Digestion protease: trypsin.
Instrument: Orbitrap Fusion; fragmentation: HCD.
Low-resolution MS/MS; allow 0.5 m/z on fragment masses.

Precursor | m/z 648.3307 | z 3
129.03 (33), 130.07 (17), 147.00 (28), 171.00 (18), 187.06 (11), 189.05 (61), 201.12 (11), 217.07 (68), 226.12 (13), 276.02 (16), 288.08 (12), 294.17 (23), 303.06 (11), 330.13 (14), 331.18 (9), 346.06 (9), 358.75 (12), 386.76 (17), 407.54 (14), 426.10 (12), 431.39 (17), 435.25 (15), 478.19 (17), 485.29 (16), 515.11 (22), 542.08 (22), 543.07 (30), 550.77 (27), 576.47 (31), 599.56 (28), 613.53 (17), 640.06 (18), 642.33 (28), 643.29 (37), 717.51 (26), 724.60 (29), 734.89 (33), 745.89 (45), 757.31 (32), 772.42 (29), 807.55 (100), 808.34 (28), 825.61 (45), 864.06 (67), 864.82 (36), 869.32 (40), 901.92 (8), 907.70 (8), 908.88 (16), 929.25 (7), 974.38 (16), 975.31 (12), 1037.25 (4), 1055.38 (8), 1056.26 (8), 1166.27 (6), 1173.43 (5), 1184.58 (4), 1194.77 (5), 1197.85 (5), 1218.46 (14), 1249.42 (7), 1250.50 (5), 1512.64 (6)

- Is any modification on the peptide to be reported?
  None.

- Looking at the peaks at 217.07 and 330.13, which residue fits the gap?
  Gap: 113.06 | Match: leucine or isoleucine (L/I) | Residue mass: 113.08

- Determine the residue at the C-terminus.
  K (lysine).

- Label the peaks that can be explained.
  147.00 -> y_1 +K | 294.17 -> y_2 +F | 431.39 -> y_3 +H | 974.38 -> y_8 | 1249.42 -> y_10 +FK | 515.11 -> y_12^3 +HR | 807.55 -> y_13^2 +A | 864.06 -> y_14^2 +I | 576.47 -> y_14^3 | 217.07 -> b_2 +SE | 330.13 -> b_3 +I | 201.12 -> b_4^2 +A | 485.29 -> b_8^2 | 543.07 -> b_9^2 +D | 1197.85 -> b_10 +L | 599.56 -> b_10^2 | 1512.64 -> b_13 +GEE | 757.31 -> b_13^2 | 825.61 -> b_14^2 +H | 550.77 -> b_14^3 | 129.03 -> y_1-18 | 276.02 -> y_2-18 | 189.05 -> a_2 | 642.33 -> precursor-18^3 | 975.31 -> y_8 13C | 1250.50 -> y_10 13C

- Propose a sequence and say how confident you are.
  SEIAHRFKDLGEEHFK (secure, 99%)

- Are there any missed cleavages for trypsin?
  2 left uncut: after R6 and K8.

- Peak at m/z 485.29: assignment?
  m/z: 485.29 | Ion: b_8^2 | Description: the first 8 residues (SEIAHRFK), charge 2+

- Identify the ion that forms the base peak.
  The ion at m/z 807.55 is y_13^2, corresponding to the last 13 residues (AHRFKDLGEEHFK), charge 2+.